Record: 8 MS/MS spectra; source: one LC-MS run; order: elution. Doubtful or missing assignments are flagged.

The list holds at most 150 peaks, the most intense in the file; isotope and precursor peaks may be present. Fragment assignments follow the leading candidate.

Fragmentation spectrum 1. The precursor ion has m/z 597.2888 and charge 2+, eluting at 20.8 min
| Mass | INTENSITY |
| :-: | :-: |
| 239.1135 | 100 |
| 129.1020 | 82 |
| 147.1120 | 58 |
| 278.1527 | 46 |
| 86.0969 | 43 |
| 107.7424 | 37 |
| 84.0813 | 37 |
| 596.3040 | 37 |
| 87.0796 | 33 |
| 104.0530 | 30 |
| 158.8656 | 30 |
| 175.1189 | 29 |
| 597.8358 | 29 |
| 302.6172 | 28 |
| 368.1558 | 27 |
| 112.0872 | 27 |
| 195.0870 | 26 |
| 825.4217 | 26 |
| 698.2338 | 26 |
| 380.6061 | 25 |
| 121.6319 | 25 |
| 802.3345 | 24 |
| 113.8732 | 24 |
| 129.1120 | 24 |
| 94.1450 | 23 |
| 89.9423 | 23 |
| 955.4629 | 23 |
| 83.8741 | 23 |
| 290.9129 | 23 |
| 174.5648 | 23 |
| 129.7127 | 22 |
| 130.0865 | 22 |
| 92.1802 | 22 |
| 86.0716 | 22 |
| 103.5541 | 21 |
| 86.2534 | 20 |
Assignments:
147.1120	y1
278.1527	y2
825.4217	y7
239.1135	b2
368.1558	b3
802.3345	b7
129.1020	y1-H2O
130.0865	y1-NH3
84.0813	immonium K-NH3
86.0969	immonium L/I
104.0530	immonium M
Candidates, best first:
1) THEYAEAIMK selected as M+1 [confident, 99%]
Elemental formula: C52H81N13O17S
Bonds covered: 5 of 9

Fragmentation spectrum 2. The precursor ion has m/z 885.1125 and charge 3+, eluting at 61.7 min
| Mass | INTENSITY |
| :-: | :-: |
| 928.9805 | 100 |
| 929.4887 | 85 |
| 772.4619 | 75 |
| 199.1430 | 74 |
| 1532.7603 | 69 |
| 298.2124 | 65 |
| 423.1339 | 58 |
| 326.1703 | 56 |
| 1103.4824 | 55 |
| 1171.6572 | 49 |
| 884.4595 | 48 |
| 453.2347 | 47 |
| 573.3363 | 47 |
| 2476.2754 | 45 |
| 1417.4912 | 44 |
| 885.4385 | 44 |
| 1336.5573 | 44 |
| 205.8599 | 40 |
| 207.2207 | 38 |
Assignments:
772.4619	y6
1171.6572	y10
928.9805	y17++
2476.2754	y22-H2O
326.1703	PEV internal
929.4887	y17++ isotope
Candidates, best first:
1) SAFLM[Oxidation]TEPEVASSDATNIQLDIKR selected as M+1 [possible, 60%]

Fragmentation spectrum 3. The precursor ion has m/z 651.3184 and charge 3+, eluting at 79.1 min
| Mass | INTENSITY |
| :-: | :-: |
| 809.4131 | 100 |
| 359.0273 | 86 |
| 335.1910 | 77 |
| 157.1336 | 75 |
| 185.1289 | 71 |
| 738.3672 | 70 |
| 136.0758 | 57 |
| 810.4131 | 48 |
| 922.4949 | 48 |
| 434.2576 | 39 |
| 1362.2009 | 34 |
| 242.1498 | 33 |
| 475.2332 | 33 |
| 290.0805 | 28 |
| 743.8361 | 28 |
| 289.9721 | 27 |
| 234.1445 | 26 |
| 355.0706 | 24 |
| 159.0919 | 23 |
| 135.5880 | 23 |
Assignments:
234.1445	y2
335.1910	y3
434.2576	y4
738.3672	y6
809.4131	y7
922.4949	y8
185.1289	b2
159.0919	y3-H2O++
157.1336	a2
242.1498	IQ internal
290.0805	C[Carbamidomethyl]E internal
810.4131	y7 isotope
Candidates, best first:
1) AIIQDC[Carbamidomethyl]EEALANW[Trp->Kynurenin]VTSK [possible, 40%]

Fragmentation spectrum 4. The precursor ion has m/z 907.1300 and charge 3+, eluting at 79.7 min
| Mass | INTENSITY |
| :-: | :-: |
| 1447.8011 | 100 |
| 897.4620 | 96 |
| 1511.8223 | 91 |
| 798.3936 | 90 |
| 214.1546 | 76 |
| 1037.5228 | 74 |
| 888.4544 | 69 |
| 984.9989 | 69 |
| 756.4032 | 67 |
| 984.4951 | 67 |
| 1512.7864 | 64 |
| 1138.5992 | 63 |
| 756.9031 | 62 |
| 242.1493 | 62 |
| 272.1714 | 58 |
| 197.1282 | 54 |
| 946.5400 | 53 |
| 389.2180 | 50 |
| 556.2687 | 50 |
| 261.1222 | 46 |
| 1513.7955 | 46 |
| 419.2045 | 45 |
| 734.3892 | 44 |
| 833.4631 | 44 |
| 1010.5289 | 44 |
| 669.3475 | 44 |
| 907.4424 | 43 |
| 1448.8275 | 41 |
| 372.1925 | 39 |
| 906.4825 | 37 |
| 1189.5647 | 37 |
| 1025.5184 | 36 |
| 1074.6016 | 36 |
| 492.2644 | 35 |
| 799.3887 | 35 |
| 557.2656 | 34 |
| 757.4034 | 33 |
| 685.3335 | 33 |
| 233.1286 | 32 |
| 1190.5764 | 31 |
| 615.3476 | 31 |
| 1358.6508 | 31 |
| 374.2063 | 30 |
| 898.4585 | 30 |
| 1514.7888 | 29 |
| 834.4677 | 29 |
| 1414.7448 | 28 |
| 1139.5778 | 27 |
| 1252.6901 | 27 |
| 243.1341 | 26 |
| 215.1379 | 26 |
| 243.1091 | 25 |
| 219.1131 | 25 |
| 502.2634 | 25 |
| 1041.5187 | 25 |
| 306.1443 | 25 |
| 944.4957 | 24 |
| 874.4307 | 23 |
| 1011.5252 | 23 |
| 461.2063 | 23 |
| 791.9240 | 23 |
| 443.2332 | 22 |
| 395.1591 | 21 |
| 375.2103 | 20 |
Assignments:
272.1714	y2
419.2045	y3
556.2687	y4
669.3475	y5
798.3936	y6
897.4620	y7
1010.5289	y8
1138.5992	y9
1414.7448	y11
1511.8223	y12
756.4032	y12++
791.9240	y13++
944.4957	y16++
242.1493	b2
389.2180	b3
492.2644	y4-CH4SO
734.3892	y6-CH4SO
833.4631	y7-CH4SO
946.5400	y8-CH4SO
1074.6016	y9-CH4SO
1447.8011	y12-CH4SO
372.1925	b3-NH3
443.2332	b4-NH3
685.3335	b6-NH3
1189.5647	b11-H2O
214.1546	a2
215.1379	EL-CO internal
219.1131	FA internal
233.1286	PY-CO internal
243.1091	NQ internal
243.1341	EL internal
261.1222	PY internal
306.1443	FAS internal
374.2063	PYL internal
502.2634	PYLQ internal
615.3476	PYLQL internal
756.9031	y12++ isotope
757.4034	y12++ 2nd isotope
834.4677	y7-CH4SO isotope
898.4585	y7 isotope
1011.5252	y8 isotope
1190.5764	b11-H2O isotope
Candidates, best first:
1) QLFANQEFASAPYLQLVELHM[Oxidation]PR selected as M+1 [confident, 98%]
Elemental formula: C124H188N32O35S
Bonds covered: 14 of 22

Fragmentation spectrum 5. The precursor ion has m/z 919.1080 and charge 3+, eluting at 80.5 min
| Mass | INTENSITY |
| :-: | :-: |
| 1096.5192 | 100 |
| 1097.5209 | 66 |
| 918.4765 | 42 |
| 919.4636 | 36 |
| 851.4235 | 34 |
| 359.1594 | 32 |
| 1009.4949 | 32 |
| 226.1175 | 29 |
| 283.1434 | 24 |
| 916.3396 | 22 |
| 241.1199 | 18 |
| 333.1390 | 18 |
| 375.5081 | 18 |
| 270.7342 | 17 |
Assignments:
851.4235	y7
1009.4949	y9
1096.5192	y10
226.1175	PQ internal
333.1390	SSAS internal
1097.5209	y10 isotope
Candidates, best first:
1) SSPQPM[Oxidation]TSELLTEQISSASLEFAER selected as M+1 [possible, 50%]

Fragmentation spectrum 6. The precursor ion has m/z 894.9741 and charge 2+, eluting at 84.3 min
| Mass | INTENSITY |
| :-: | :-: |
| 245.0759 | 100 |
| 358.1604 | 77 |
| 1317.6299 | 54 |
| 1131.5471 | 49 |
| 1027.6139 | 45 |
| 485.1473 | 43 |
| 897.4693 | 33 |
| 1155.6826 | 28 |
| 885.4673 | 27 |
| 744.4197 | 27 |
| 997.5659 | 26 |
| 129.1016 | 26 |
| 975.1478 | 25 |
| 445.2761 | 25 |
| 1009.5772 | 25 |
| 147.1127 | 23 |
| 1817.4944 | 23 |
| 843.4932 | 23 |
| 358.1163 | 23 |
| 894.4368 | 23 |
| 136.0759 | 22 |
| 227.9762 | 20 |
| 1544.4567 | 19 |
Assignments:
147.1127	y1
445.2761	y4
744.4197	y7
843.4932	y8
1027.6139	y10
1155.6826	y11
129.1016	y1-H2O
358.1163	b3-H2O
885.4673	precursor-H2O++
Candidates, best first:
1) QC[Carbamidomethyl]SSGLQAIVDIANALK selected as M+1 [probable, 90%]
Elemental formula: C75H130N22O26S
Bonds covered: 6 of 16

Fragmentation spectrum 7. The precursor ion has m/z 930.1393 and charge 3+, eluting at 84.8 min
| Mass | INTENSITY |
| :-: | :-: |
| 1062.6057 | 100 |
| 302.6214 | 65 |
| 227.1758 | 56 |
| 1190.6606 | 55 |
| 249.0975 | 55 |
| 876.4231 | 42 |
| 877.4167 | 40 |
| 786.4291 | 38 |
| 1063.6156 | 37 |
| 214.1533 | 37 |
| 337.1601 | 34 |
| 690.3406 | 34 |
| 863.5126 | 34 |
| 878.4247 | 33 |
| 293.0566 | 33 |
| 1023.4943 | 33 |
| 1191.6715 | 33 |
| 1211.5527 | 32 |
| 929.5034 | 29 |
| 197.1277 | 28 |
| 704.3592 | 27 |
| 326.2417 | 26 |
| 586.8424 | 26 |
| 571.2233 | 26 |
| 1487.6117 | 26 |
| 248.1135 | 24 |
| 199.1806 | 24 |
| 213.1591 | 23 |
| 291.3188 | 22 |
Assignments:
690.3406	y6
876.4231	y7
1023.4943	y8
1211.5527	y10
227.1758	b2
326.2417	b3
337.1601	y6-NH3++
199.1806	a2
Candidates, best first:
1) LLVVLEDGSEKDLYSTFWSDLEAR selected as M+3 [probable, 90%]
Elemental formula: C126H193N29O42
Bonds covered: 6 of 23

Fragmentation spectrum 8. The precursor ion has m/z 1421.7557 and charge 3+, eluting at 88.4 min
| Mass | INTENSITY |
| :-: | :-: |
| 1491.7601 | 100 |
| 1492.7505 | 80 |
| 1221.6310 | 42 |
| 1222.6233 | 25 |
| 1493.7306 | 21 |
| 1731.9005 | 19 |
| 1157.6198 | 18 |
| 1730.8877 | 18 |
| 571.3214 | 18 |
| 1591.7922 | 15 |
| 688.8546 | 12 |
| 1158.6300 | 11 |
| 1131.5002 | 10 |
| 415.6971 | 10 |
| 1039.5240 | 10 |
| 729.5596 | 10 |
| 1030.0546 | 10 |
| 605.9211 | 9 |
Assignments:
1491.7601	y14
1221.6310	b11
1730.8877	b16
688.8546	y13-H2O++
571.3214	PIFNV internal
1731.9005	b16 isotope
Candidates, best first:
1) RVLYAATM[Oxidation]LADPGILEPIFNVEIQVPEQAMGGIYGVLTR selected as M+2 [possible, 55%]

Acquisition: The sample material stems from Aspergillus brasiliensis CBS 101740. Digestion: trypsin. Instrument: Q Exactive HF.